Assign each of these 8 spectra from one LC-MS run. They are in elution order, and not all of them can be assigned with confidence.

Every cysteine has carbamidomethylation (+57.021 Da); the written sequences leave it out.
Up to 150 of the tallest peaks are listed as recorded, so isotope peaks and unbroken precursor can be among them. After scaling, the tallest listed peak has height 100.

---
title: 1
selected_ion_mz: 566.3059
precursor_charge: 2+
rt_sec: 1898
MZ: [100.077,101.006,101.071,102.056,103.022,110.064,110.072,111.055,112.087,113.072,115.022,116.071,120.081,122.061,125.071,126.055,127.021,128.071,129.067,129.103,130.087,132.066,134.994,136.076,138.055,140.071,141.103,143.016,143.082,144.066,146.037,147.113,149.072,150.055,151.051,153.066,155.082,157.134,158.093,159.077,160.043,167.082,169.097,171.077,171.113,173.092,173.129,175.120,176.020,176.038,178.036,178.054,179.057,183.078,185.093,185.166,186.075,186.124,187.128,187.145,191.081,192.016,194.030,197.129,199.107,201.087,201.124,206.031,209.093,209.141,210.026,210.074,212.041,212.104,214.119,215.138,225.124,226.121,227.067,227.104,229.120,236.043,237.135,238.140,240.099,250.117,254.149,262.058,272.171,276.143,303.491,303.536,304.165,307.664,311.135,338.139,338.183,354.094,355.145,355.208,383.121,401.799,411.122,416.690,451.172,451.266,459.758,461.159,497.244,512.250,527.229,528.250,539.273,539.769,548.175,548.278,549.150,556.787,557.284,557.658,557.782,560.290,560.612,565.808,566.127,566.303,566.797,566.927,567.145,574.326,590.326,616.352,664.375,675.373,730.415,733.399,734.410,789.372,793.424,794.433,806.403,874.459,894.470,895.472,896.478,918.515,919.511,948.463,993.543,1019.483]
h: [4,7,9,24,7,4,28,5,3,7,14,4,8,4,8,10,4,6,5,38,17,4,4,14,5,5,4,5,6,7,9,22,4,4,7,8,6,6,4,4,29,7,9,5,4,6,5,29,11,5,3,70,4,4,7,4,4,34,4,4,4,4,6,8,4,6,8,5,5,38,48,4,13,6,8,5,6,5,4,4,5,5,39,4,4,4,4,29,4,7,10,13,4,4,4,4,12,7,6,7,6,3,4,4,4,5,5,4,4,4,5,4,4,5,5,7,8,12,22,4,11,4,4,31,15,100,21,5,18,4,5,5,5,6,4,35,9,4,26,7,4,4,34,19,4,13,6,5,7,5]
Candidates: {"HVTPAISSYR at M+1": 0.98}
Calculated monoisotopic mass: 1129.5880 Da
Residues whose order the peaks leave open: P4-I6
Ions assigned: 175.120 -> y1+, 512.250 -> y4+, 894.470 -> y8+, 993.543 -> y9+, 237.135 -> b2+, 338.183 -> b3+, 793.424 -> b8+, 158.093 -> y1-NH3+, 304.165 -> y5-H2O++, 209.141 -> a2+, 557.284 -> p-NH3++, 565.808 -> p++, 110.072 -> imm H, 112.087 -> imm R-NH3, 136.076 -> imm Y, 238.140 -> b2+ iso1, 557.782 -> p-NH3++ iso1, 794.433 -> b8+ iso1, 895.472 -> y8+ iso1, 896.478 -> y8+ iso2

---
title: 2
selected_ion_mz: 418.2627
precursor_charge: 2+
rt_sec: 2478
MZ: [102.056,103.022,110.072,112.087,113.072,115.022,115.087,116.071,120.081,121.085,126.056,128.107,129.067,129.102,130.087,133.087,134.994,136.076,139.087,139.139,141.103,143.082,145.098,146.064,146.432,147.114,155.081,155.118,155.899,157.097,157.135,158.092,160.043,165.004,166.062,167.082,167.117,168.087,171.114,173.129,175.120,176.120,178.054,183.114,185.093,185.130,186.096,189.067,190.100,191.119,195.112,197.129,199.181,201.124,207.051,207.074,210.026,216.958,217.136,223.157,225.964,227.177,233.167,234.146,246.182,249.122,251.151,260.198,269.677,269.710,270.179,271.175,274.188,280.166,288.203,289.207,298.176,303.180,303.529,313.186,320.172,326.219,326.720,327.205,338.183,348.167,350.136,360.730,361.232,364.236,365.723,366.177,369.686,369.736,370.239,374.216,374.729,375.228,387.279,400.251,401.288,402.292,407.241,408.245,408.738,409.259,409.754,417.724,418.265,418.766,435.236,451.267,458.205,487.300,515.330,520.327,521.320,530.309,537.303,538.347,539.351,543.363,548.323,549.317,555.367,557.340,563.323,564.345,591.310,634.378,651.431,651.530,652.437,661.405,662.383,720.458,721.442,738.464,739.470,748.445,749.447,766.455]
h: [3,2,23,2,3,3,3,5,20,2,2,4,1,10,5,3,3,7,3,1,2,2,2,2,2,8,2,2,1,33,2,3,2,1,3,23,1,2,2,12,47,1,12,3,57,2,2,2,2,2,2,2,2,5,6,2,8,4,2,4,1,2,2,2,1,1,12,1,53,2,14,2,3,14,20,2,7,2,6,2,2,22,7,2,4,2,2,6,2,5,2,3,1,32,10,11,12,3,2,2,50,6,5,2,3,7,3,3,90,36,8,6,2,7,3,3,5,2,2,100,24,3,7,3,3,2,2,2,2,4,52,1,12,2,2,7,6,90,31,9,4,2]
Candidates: {"PSIHLIR": 0.99}
Calculated monoisotopic mass: 834.5076 Da
Residues whose order the peaks leave open: none
Ions assigned: 175.120 -> y1+, 288.203 -> y2+, 401.288 -> y3+, 538.347 -> y4+, 269.677 -> y4++, 651.431 -> y5+, 326.219 -> y5++, 738.464 -> y6+, 369.736 -> y6++, 185.093 -> b2+, 298.176 -> b3+, 435.236 -> b4+, 548.323 -> b5+, 661.405 -> b6+, 158.092 -> y1-NH3+, 271.175 -> y2-NH3+, 521.320 -> y4-NH3+, 720.458 -> y6-H2O+, 721.442 -> y6-NH3+, 360.730 -> y6-H2O++, 167.082 -> b2-H2O+, 280.166 -> b3-H2O+, 530.309 -> b5-H2O+, 157.097 -> a2+, 407.241 -> a4+, 520.327 -> a5+, 409.259 -> p-H2O++, 418.265 -> p++, 173.129 -> int SI-CO, 183.114 -> int SI-H2O, 199.181 -> int LI-CO, 201.124 -> int SI, 223.157 -> int IH-CO, 227.177 -> int LI, 251.151 -> int IH, 320.172 -> int SIH-H2O, 338.183 -> int SIH, 364.236 -> int IHL, 451.267 -> int SIHL, 110.072 -> imm H, 112.087 -> imm R-NH3, 168.087 -> b2-H2O+ iso1, 186.096 -> b2+ iso1, 270.179 -> y4++ iso1, 289.207 -> y2+ iso1, 326.720 -> y5++ iso1, 361.232 -> y6-H2O++ iso1, 370.239 -> y6++ iso1, 402.292 -> y3+ iso1, 408.245 -> a4+ iso1, 418.766 -> p++ iso1, 539.351 -> y4+ iso1, 652.437 -> y5+ iso1, 739.470 -> y6+ iso1

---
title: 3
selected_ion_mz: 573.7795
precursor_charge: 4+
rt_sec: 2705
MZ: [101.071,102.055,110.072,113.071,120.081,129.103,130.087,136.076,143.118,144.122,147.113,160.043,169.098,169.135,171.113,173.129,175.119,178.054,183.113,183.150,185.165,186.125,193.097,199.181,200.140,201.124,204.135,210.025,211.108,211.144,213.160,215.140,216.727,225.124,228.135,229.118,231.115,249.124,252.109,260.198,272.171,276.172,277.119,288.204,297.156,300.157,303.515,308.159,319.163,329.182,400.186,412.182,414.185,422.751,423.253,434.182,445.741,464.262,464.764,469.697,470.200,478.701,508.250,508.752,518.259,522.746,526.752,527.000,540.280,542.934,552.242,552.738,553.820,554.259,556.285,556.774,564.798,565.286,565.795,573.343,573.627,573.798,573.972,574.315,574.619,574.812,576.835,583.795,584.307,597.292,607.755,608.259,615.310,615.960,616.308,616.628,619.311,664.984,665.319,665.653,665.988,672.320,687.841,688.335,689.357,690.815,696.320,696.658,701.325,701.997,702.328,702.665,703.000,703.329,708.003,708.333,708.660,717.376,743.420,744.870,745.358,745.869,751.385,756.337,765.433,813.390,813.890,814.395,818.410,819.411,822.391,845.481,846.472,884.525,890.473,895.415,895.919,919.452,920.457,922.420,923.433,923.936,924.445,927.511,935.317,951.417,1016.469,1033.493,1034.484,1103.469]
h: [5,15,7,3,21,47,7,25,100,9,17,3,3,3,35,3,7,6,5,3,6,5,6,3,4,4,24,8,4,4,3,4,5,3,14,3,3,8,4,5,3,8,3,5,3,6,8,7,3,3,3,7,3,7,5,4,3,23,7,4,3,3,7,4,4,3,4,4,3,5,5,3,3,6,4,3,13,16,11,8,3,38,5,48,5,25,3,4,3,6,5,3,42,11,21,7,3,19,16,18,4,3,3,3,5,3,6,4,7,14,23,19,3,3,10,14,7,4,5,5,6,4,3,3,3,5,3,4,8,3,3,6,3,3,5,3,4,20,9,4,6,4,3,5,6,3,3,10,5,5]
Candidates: {"GLEFGYHNHAFEFKPAQDGK": 0.99}
Calculated monoisotopic mass: 2291.0760 Da
Residues whose order the peaks leave open: G1-L2, F4-Y6, F11-E12, F13-K14
Ions assigned: 147.113 -> y1+, 204.135 -> y2+, 319.163 -> y3+, 518.259 -> y5+, 615.310 -> y6+, 308.159 -> y6++, 890.473 -> y8+, 445.741 -> y8++, 583.795 -> y10++, 619.311 -> y11++, 687.841 -> y12++, 744.870 -> y13++, 813.390 -> y14++, 664.984 -> y17+++, 708.003 -> y18+++, 171.113 -> b2+, 300.157 -> b3+, 923.433 -> b16++, 615.960 -> b16+++, 129.103 -> y1-H2O+, 130.087 -> y1-NH3+, 186.125 -> y2-H2O+, 597.292 -> y6-H2O+, 143.118 -> a2+, 169.098 -> int PA, 249.124 -> int EF-CO, 252.109 -> int HN, 276.172 -> int FK, 277.119 -> int EF, 297.156 -> int PAQ, 412.182 -> int PAQD, 101.071 -> imm Q, 102.055 -> imm E, 110.072 -> imm H, 120.081 -> imm F, 136.076 -> imm Y, 144.122 -> a2+ iso1, 616.308 -> y6+ iso1, 665.319 -> y17+++ iso1, 665.653 -> y17+++ iso2, 665.988 -> y17+++ iso3, 708.333 -> y18+++ iso1, 813.890 -> y14++ iso1, 814.395 -> y14++ iso2, 923.936 -> b16++ iso1, 924.445 -> b16++ iso2

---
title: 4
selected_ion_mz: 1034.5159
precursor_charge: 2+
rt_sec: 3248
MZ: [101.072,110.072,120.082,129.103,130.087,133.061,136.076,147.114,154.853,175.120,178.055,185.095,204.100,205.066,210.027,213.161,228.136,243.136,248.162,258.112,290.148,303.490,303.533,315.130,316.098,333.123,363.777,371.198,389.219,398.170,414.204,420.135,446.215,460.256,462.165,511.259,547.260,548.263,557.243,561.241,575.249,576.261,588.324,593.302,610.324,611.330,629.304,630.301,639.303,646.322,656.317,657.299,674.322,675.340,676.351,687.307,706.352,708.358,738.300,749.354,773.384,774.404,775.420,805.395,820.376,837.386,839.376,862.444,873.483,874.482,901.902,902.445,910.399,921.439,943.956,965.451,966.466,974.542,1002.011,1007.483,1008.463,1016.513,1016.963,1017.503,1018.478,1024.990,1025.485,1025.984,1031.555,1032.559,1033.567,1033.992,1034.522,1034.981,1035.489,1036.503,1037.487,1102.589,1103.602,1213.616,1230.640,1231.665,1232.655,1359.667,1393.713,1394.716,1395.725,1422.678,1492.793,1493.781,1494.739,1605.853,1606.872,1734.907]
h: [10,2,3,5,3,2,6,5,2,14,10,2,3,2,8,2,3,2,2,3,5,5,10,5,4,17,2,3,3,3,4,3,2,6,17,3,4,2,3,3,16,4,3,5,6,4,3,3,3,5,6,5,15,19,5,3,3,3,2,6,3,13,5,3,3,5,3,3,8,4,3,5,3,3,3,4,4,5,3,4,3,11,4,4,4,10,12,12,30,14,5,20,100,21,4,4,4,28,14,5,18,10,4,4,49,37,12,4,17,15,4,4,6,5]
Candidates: {"M[Oxidation]GQELVYQAGTVVSQAVDR at M+1": 0.99}
Calculated monoisotopic mass: 2066.0103 Da
Residues whose order the peaks leave open: M1-G2
Ions assigned: 175.120 -> y1+, 290.148 -> y2+, 389.219 -> y3+, 460.256 -> y4+, 588.324 -> y5+, 675.340 -> y6+, 774.404 -> y7+, 873.483 -> y8+, 974.542 -> y9+, 1031.555 -> y10+, 1102.589 -> y11+, 1230.640 -> y12+, 1393.713 -> y13+, 1492.793 -> y14+, 1605.853 -> y15+, 1734.907 -> y16+, 205.066 -> b2+, 333.123 -> b3+, 462.165 -> b4+, 575.249 -> b5+, 674.322 -> b6+, 837.386 -> b7+, 965.451 -> b8+, 371.198 -> y3-H2O+, 1213.616 -> y12-NH3+, 316.098 -> b3-NH3+, 398.170 -> b4-CH4SO+, 557.243 -> b5-H2O+, 610.324 -> b6-CH4SO+, 656.317 -> b6-H2O+, 657.299 -> b6-NH3+, 773.384 -> b7-CH4SO+, 1018.478 -> b9-H2O+, 547.260 -> a5+, 646.322 -> a6+, 1024.990 -> p-H2O++, 213.161 -> int LV, 243.136 -> int EL, 258.112 -> int QE, 315.130 -> int GQE, 101.072 -> imm Q, 136.076 -> imm Y, 548.263 -> a5+ iso1, 611.330 -> b6-CH4SO+ iso1, 874.482 -> y8+ iso1, 1025.485 -> p-H2O++ iso1, 1025.984 -> p-H2O++ iso2, 1032.559 -> y10+ iso1, 1033.567 -> y10+ iso2, 1103.602 -> y11+ iso1, 1394.716 -> y13+ iso1, 1395.725 -> y13+ iso2

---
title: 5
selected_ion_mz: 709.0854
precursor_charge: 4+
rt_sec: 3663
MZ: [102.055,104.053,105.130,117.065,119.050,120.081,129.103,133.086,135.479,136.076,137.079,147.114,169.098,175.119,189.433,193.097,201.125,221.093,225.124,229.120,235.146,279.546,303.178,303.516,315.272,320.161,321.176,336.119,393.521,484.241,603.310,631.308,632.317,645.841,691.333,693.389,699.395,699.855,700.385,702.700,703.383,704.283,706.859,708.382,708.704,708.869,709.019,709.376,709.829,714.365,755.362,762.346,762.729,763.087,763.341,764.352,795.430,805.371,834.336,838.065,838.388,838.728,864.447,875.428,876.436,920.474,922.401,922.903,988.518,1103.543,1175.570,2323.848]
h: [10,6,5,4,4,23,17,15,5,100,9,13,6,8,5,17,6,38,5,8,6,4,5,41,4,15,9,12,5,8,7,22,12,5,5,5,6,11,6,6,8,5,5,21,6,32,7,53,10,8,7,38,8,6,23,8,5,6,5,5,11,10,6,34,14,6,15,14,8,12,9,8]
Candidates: {"YGVYSDYGMHKDALQDLLMFYSSK at M+2": 0.90}
Calculated monoisotopic mass: 2830.2982 Da
Residues whose order the peaks leave open: Y1-G2, Y4-Q15
Ions assigned: 147.114 -> y1+, 321.176 -> y3+, 484.241 -> y4+, 631.308 -> y5+, 762.346 -> y6+, 875.428 -> y7+, 988.518 -> y8+, 1103.543 -> y9+, 838.065 -> y21+++, 221.093 -> b2+, 320.161 -> b3+, 922.401 -> b16++, 129.103 -> y1-H2O+, 699.855 -> y12-NH3++, 193.097 -> a2+, 201.125 -> int DL-CO, 229.120 -> int DL, 336.119 -> int DYG, 104.053 -> imm M, 120.081 -> imm F, 136.076 -> imm Y, 137.079 -> imm Y iso1, 632.317 -> y5+ iso1, 876.436 -> y7+ iso1, 922.903 -> b16++ iso1

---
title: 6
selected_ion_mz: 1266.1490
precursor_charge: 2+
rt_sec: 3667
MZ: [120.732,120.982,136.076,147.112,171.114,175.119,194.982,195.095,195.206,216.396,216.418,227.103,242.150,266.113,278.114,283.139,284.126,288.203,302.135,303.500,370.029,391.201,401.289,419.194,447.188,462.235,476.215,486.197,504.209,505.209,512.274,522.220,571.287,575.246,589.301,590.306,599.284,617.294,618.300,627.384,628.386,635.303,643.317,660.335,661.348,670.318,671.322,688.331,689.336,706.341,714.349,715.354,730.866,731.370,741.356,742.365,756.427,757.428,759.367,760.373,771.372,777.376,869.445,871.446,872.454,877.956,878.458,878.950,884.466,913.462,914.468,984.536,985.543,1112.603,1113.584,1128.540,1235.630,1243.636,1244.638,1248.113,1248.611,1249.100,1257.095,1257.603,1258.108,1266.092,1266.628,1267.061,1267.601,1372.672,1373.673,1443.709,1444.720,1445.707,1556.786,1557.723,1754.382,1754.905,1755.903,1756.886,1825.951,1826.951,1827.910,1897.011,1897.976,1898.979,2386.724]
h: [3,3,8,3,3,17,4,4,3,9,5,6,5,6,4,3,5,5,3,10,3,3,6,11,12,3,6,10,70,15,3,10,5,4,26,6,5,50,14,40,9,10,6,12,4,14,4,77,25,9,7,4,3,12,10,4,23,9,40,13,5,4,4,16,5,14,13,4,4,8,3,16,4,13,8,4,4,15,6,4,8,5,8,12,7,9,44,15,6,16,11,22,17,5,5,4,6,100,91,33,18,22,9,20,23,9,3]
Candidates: {"[Acetyl]-TTGYGIAAPTLAEMQLDEPELIR": 0.60, "another sequence or form": 0.40}
Ions assigned: 175.119 -> y1+, 288.203 -> y2+, 401.289 -> y3+, 627.384 -> y5+, 756.427 -> y6+, 871.446 -> y7+, 984.536 -> y8+, 1112.603 -> y9+, 1243.636 -> y10+, 1372.672 -> y11+, 1443.709 -> y12+, 1556.786 -> y13+, 1754.905 -> y15+, 877.956 -> y15++, 1825.951 -> y16+, 913.462 -> y16++, 302.135 -> b3+, 522.220 -> b5+, 635.303 -> b6+, 706.341 -> b7+, 777.376 -> b8+, 869.445 -> y15-NH3++, 227.103 -> b2-H2O+, 284.126 -> b3-H2O+, 447.188 -> b4-H2O+, 504.209 -> b5-H2O+, 617.294 -> b6-H2O+, 688.331 -> b7-H2O+, 759.367 -> b8-H2O+, 171.114 -> int GI, 242.150 -> int QL, 278.114 -> int GYG, 391.201 -> int GYGI, 512.274 -> int PTLAE, 643.317 -> int PTLAEM, 136.076 -> imm Y, 505.209 -> b5-H2O+ iso1, 618.300 -> b6-H2O+ iso1, 628.386 -> y5+ iso1, 689.336 -> b7-H2O+ iso1, 757.428 -> y6+ iso1, 760.373 -> b8-H2O+ iso1, 872.454 -> y7+ iso1, 878.458 -> y15++ iso1, 985.543 -> y8+ iso1, 1244.638 -> y10+ iso1, 1373.673 -> y11+ iso1, 1444.720 -> y12+ iso1, 1755.903 -> y15+ iso1, 1826.951 -> y16+ iso1

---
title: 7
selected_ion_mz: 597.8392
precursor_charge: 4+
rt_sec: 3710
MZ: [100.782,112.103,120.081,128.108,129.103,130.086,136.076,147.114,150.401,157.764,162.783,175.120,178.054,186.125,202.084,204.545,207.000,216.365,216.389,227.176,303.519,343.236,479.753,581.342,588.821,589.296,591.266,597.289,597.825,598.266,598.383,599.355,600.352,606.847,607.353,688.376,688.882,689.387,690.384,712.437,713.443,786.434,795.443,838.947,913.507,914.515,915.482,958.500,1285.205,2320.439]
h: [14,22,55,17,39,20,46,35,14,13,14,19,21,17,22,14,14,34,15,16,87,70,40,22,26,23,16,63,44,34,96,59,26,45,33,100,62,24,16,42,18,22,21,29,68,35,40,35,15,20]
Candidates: {"LRDLTLSNVYALIEKAEDPVK at M+1": 0.90}
Calculated monoisotopic mass: 2386.3108 Da
Residues whose order the peaks leave open: L1-L6, S7-N8, A11-I13, K15-D18, P19-V20
Ions assigned: 147.114 -> y1+, 343.236 -> y3+, 786.434 -> y7+, 915.482 -> y8+, 606.847 -> y11++, 688.376 -> y12++, 712.437 -> b6+, 913.507 -> b8+, 129.103 -> y1-H2O+, 130.086 -> y1-NH3+, 581.342 -> b5-H2O+, 202.084 -> int SN, 227.176 -> int LI, 136.076 -> imm Y, 607.353 -> y11++ iso1, 688.882 -> y12++ iso1, 689.387 -> y12++ iso2, 713.443 -> b6+ iso1, 914.515 -> b8+ iso1

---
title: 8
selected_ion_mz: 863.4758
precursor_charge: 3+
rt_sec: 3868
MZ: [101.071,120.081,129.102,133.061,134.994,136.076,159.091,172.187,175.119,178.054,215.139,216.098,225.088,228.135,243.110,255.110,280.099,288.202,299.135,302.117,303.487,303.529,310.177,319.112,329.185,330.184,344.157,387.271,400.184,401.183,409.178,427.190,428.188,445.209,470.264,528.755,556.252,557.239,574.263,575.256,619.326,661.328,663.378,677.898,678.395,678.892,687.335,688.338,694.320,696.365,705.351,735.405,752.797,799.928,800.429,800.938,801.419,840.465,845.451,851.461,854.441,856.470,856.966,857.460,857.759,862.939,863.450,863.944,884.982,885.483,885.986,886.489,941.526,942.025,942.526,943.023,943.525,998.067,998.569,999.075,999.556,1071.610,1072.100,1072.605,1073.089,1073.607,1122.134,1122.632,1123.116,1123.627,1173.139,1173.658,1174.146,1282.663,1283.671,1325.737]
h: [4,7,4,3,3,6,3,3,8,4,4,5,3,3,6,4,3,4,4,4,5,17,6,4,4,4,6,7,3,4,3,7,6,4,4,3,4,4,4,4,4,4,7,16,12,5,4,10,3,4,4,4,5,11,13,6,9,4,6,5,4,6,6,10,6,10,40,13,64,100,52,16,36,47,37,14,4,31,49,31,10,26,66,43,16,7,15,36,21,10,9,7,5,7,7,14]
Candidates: {"AGNTTFLIGIEDERVQQVLDVIR at M+2": 0.99}
Calculated monoisotopic mass: 2585.3813 Da
Residues whose order the peaks leave open: A1-N3, E13-D20
Ions assigned: 175.119 -> y1+, 288.202 -> y2+, 387.271 -> y3+, 677.898 -> y11++, 735.405 -> y12++, 799.928 -> y13++, 856.470 -> y14++, 884.982 -> y15++, 941.526 -> y16++, 998.067 -> y17++, 1071.610 -> y18++, 1122.134 -> y19++, 243.110 -> b3+, 344.157 -> b4+, 445.209 -> b5+, 705.351 -> b7+, 427.190 -> b5-H2O+, 574.263 -> b6-H2O+, 575.256 -> b6-NH3+, 687.335 -> b7-H2O+, 688.338 -> b7-NH3+, 800.429 -> b8-H2O+, 801.419 -> b8-NH3+, 857.460 -> b9-H2O+, 101.071 -> a2+, 120.081 -> imm F, 678.395 -> y11++ iso1, 678.892 -> y11++ iso2, 856.966 -> y14++ iso1, 885.483 -> y15++ iso1, 885.986 -> y15++ iso2, 886.489 -> y15++ iso3, 942.025 -> y16++ iso1, 942.526 -> y16++ iso2, 943.023 -> y16++ iso3, 998.569 -> y17++ iso1, 999.075 -> y17++ iso2, 1122.632 -> y19++ iso1

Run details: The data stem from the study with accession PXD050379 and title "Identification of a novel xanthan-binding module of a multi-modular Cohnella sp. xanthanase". Organism(s): Cohnella sp. Experimental condition: strain: 56 VKM B-36720; genome: JAZDQE000000000; material: culture supernatant (secretome); extract: in-gel tryptic digest. The protease here was trypsin. Setup: Q Exactive HF, HCD.